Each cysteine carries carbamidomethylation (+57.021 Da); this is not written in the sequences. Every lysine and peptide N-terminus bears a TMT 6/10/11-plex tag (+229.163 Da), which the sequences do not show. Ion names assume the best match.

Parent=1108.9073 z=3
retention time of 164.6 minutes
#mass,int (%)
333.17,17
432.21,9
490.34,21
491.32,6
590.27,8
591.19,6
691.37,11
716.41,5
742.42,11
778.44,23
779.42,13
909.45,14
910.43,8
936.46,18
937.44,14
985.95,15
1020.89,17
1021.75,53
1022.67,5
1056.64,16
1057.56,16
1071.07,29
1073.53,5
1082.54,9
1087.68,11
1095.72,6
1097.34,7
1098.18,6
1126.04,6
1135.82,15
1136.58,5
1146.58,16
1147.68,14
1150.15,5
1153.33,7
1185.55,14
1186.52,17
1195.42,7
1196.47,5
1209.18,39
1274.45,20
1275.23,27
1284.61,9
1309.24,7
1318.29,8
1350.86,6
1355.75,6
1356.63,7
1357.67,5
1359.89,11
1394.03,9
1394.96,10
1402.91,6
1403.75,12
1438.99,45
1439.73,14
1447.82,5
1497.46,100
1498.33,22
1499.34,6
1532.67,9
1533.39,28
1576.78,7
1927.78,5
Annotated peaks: 333.17 (y3 +ASR), 432.21 (y4 +V), 590.27 (y6 +SA), 691.37 (y7 +T), 778.44 (y8 +S), 909.45 (y9 +M), 1056.64 (y10 +F), 1185.55 (y11 +E), 1284.61 (y12 +V), 1355.75 (y13 +A), 742.42 (y14(2+) +Q), 1195.42 (y22(2+)), 490.34 (b2 +FL), 716.41 (b4 +PE), 936.46 (b6 +GY), 1356.63 (b10), 985.95 (b15(2+)), 1020.89 (b16(2+) +A), 1071.07 (b17(2+) +V), 1274.45 (b20(2+) +EFM), 1532.67 (b26(2+)), 1126.04 (b18-18(2+)), 1402.91 (b23-18(2+)), 1146.58 (y21(2+) or b8), 491.32 (b2 13C), 779.42 (y8 13C), 910.43 (y9 13C), 1357.67 (b10 13C)
Proposed peptide: FLPEGYPLPLDLEQQAVEFMSTSAVASR
Est. probability: 99%
Modified residues: only the fixed ones
Elemental formula: C148[13C]4H235N34[15N]O46S
Cleavages seen: 16 of 27
Residues the ladder does not order: F1-L2, P3-E4, G5-Y6, P7-L10, D11-Q14, S23-A24, S27-R28

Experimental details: The sample originates from Homo sapiens. Digested with trypsin. Acquired on Orbitrap Fusion Lumos with CID. Fragments were measured at unit resolution, so match them within 0.5 m/z.